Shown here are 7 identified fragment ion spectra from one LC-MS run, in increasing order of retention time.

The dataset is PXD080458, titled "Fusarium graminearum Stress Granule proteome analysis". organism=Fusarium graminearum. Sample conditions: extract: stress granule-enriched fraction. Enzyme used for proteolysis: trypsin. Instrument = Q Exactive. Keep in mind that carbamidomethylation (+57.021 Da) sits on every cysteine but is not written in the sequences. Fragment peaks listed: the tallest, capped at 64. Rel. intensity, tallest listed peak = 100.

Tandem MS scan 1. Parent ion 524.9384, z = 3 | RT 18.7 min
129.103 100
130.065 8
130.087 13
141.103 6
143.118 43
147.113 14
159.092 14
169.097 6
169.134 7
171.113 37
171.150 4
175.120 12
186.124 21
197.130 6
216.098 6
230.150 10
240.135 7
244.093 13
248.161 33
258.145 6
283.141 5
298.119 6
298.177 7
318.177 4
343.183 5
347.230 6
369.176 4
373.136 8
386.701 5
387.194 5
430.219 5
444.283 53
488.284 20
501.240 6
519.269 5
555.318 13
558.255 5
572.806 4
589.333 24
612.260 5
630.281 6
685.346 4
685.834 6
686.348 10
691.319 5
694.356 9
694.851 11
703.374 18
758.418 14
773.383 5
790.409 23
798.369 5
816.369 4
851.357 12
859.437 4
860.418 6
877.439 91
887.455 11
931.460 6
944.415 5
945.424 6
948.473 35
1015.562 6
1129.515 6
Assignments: 147.113 y1, 248.161 y2, 347.230 y3, 444.283 y4, 758.418 y6, 1015.562 y8, 572.806 y9(2+), 186.124 b2, 558.255 b5, 686.348 b6, 501.240 b8(2+), 129.103 y1-H2O, 130.087 y1-NH3, 230.150 y2-H2O, 555.318 y5-NH3, 685.346 y11-H2O(2+), 685.834 y11-NH3(2+), 169.097 b2-NH3, 283.141 b3-NH3, 798.369 b7-NH3, 519.269 precursor-NH3(3+), 298.177 internal PVT, 373.136 internal NEE, 159.092 imm(W)
Proposed peptide: GKNEEKEWQPVTK, high, 99%
Calculated monoisotopic mass: 1571.7944 Da
Intensity explained: 42%
Cleavages seen: 10 of 12
Order not shown by the fragments: G1-K2, N3-E4

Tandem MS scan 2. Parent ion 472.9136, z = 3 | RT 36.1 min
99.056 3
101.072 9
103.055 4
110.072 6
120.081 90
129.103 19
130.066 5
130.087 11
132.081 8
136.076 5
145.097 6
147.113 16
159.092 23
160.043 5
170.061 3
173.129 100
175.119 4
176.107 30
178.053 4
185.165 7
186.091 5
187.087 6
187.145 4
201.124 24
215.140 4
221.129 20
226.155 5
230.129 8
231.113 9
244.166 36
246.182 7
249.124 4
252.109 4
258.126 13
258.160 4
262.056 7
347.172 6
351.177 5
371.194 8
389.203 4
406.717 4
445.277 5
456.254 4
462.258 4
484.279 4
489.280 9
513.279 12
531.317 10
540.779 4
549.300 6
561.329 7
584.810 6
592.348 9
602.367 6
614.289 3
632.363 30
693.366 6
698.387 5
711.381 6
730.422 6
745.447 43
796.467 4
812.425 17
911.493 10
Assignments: 147.113 y1, 246.182 y2, 462.258 y4, 561.329 y5, 698.387 y6, 812.425 y7, 406.717 y7(2+), 911.493 y8, 456.254 y8(2+), 549.300 y9(2+), 584.810 y10(2+), 249.124 b2, 129.103 y1-H2O, 130.087 y1-NH3, 540.779 y9-NH3(2+), 231.113 b2-H2O, 221.129 a2, 351.177 internal VNH, 110.072 imm(H), 120.081 imm(F), 159.092 imm(W)
Proposed peptide: FTAWVNHVESVK, high, 99%
Calculated monoisotopic mass: 1415.7197 Da
Intensity explained: 37%
Cleavages seen: 9 of 11
Order not shown by the fragments: F1-T2, E9-S10

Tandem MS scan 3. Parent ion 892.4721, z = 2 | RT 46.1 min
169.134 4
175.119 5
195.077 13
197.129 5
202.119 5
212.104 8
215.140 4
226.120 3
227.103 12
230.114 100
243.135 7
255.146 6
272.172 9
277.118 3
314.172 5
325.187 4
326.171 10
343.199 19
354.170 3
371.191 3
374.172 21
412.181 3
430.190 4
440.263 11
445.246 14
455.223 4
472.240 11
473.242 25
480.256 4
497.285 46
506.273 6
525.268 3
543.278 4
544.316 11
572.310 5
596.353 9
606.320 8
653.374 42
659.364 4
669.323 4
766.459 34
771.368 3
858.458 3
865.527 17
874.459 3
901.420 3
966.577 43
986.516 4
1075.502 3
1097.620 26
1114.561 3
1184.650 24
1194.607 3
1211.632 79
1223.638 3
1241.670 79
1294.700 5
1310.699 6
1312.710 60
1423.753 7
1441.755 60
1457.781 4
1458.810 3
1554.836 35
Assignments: 175.119 y1, 272.172 y2, 440.263 y4, 497.285 y5, 596.353 y6, 653.374 y7, 766.459 y8, 865.527 y9, 966.577 y10, 1097.620 y11, 1184.650 y12, 1241.670 y13, 1312.710 y14, 1554.836 y16, 230.114 b2, 343.199 b3, 472.240 b4, 543.278 b5, 255.146 y2-NH3, 480.256 y5-NH3, 1294.700 y14-H2O, 212.104 b2-H2O, 325.187 b3-H2O, 326.171 b3-NH3, 525.268 b5-H2O, 669.323 b7-H2O, 202.119 a2, 215.140 internal IE-CO, 226.120 internal GPA, 243.135 internal IE, 314.172 internal IEA, 371.191 internal QIE, 445.246 internal MTVL
Proposed peptide: TQIEAGSMTVLGVGPAPR, high, 99%
Calculated monoisotopic mass: 1782.9298 Da
Intensity explained: 68%
Cleavages seen: 15 of 17
Order not shown by the fragments: T1-Q2, P15-A16

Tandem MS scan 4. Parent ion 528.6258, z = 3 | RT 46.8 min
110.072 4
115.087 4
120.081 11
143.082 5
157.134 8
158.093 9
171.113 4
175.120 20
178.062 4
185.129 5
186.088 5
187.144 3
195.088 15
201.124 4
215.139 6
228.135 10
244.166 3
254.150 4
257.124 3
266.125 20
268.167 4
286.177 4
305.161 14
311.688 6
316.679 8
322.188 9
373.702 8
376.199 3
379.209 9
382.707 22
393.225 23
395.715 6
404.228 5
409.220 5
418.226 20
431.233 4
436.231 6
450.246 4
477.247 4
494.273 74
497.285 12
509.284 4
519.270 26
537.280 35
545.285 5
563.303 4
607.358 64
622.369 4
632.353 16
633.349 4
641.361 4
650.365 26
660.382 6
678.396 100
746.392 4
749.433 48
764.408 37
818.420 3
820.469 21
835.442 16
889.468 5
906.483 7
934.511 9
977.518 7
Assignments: 175.120 y1, 322.188 y2, 393.225 y3, 494.273 y4, 607.358 y5, 678.396 y6, 749.433 y7, 820.469 y8, 934.511 y9, 195.088 b2, 266.125 b3, 379.209 b4, 436.231 b5, 537.280 b6, 650.365 b7, 764.408 b8, 382.707 b8(2+), 835.442 b9, 418.226 b9(2+), 906.483 b10, 977.518 b11, 158.093 y1-NH3, 305.161 y2-NH3, 376.199 y3-NH3, 477.247 y4-NH3, 660.382 y6-H2O, 519.270 b6-H2O, 632.353 b7-H2O, 316.679 b7-H2O(2+), 746.392 b8-H2O, 373.702 b8-H2O(2+), 818.420 b9-NH3, 409.220 b9-H2O(2+), 509.284 a6, 622.369 a7, 115.087 internal AA-CO, 143.082 internal AA, 157.134 internal AI-CO, 171.113 internal IG, 185.129 internal AI, 186.088 internal NA, 187.144 internal TL-CO, 215.139 internal TL, 228.135 internal LN, 257.124 internal NAA, 268.167 internal ALT-H2O, 286.177 internal ALT, 110.072 imm(H), 120.081 imm(F)
Proposed peptide: GHAIGTLNAAALTAFR, high, 99%
Calculated monoisotopic mass: 1582.8580 Da
Intensity explained: 91%
Cleavages seen: 14 of 15
Order not shown by the fragments: G1-H2

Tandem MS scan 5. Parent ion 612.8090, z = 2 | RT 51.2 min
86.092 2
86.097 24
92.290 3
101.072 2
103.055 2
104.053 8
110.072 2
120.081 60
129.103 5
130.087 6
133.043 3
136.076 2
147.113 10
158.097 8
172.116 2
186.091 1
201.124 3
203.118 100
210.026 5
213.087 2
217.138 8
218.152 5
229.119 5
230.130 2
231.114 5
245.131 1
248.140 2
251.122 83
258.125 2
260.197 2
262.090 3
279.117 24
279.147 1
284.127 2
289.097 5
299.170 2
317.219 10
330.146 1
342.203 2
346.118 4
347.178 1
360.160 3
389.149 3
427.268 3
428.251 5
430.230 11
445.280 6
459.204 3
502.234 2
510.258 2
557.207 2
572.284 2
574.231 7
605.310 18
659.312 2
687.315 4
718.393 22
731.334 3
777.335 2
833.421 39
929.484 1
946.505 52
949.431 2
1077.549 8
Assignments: 147.113 y1, 260.197 y2, 317.219 y3, 445.280 y4, 605.310 y5, 718.393 y6, 833.421 y7, 946.505 y8, 1077.549 y9, 279.117 b2, 129.103 y1-H2O, 130.087 y1-NH3, 427.268 y4-H2O, 428.251 y4-NH3, 929.484 y8-NH3, 251.122 a2, 201.124 internal LD-CO, 217.138 internal ML-CO, 229.119 internal LD, 245.131 internal ML, 289.097 internal CQ, 299.170 internal QGI, 342.203 internal LDL, 346.118 internal CQG, 360.160 internal MLD, 389.149 internal DLC, 459.204 internal LCQG, 502.234 internal LDLC, 86.097 imm(L/I), 101.072 imm(Q), 104.053 imm(M), 120.081 imm(F), 133.043 imm(C(cam))
Proposed peptide: FMLDLCQGIK, high, 99%
Calculated monoisotopic mass: 1223.6043 Da
Intensity explained: 69%
Cleavages seen: 9 of 9
Order not shown by the fragments: none

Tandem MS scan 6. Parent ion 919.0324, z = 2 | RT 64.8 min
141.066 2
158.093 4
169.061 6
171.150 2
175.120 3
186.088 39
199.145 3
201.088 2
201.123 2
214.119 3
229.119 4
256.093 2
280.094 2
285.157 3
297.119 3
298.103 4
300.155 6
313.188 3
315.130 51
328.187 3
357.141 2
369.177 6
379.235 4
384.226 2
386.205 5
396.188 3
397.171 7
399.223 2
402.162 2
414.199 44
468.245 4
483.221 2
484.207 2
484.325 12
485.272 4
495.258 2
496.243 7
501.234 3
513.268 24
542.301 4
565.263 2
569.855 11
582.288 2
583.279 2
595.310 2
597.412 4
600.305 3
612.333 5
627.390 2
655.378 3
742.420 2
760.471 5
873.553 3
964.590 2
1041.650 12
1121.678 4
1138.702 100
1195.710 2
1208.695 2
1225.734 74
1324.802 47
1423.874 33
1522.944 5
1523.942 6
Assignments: 175.120 y1, 484.325 y4, 597.412 y5, 760.471 y6, 873.553 y7, 1041.650 y9, 1138.702 y10, 569.855 y10(2+), 1225.734 y11, 1324.802 y12, 1423.874 y13, 1522.944 y14, 186.088 b2, 315.130 b3, 414.199 b4, 513.268 b5, 612.333 b6, 1121.678 y10-NH3, 169.061 b2-NH3, 297.119 b3-H2O, 298.103 b3-NH3, 396.188 b4-H2O, 397.171 b4-NH3, 495.258 b5-H2O, 496.243 b5-NH3, 595.310 b6-NH3, 158.093 a2, 386.205 a4, 485.272 a5, 171.150 internal VV-CO, 199.145 internal VV, 201.088 internal AE, 201.123 internal EV-CO, 229.119 internal EV, 300.155 internal AEV, 328.187 internal EVV, 379.235 internal PPAL, 399.223 internal AEVV, 542.301 internal PPALY, 655.378 internal PPALYL, 1523.942 y14 M+1
Proposed peptide: NAEVVVSPPALYLPLVR, high, 99%
Calculated monoisotopic mass: 1836.0509 Da
Intensity explained: 91%
Cleavages seen: 12 of 16
Order not shown by the fragments: N1-A2, P9-A10, P14-V16

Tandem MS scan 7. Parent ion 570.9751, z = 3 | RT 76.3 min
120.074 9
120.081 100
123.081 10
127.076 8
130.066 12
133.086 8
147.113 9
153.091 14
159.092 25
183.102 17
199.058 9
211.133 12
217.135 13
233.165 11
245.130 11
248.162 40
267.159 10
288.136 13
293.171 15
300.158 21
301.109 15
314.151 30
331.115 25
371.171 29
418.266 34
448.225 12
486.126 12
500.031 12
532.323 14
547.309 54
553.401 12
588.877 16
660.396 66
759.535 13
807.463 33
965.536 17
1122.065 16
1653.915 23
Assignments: 147.113 y1, 248.162 y2, 418.266 y4, 547.309 y5, 660.396 y6, 807.463 y7, 965.536 y9, 288.136 b2, 371.171 b3-H2O, 217.135 internal PF-CO, 245.130 internal PF, 300.158 internal IEG, 120.081 imm(F), 159.092 imm(W)
Proposed peptide: WTTIPFSAFIEGLTK, high, 99%
Calculated monoisotopic mass: 1709.9029 Da
Intensity explained: 58%
Cleavages seen: 8 of 14
Order not shown by the fragments: W1-T2, T3-F6, S7-A8, G12-L13